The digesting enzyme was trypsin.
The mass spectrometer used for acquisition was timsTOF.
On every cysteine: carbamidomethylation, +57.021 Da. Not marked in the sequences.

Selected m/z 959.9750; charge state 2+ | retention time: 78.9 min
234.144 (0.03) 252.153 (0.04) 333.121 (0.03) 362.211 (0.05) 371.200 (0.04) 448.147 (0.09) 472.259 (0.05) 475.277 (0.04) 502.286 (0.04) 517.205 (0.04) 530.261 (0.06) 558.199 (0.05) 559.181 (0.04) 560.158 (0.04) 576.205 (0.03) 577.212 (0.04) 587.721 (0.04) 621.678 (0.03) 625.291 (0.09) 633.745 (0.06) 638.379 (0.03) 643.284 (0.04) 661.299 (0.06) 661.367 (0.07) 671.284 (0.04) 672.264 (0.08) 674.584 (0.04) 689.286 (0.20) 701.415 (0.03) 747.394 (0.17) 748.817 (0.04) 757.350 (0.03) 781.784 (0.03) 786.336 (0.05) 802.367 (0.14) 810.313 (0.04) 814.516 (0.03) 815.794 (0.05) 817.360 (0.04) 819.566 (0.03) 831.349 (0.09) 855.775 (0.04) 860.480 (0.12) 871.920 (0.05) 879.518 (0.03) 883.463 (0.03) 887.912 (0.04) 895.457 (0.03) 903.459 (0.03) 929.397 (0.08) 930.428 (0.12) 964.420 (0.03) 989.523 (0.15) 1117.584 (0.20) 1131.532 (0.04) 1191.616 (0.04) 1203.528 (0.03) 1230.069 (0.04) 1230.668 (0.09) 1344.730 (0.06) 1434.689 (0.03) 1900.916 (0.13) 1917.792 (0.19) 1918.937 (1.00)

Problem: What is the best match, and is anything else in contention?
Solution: NM(ox)ADQIIQEISGQIQSK
Reliability: 99%

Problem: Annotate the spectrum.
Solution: 1918.937 [prec], 1117.584 [y10], 689.286 [b6], 747.394 [y7], 989.523 [y9], 802.367 [b7], 930.428 [b8], 860.480 [y8], 625.291 [b6-CH4SO], 1230.668 [y11], 448.147 [b4], 672.264 [b6-NH3], 558.199 [b5-H2O], 671.284 [b6-H2O], 559.181 [b5-NH3], 333.121 [b3], 234.144 [y2], 576.205 [b5]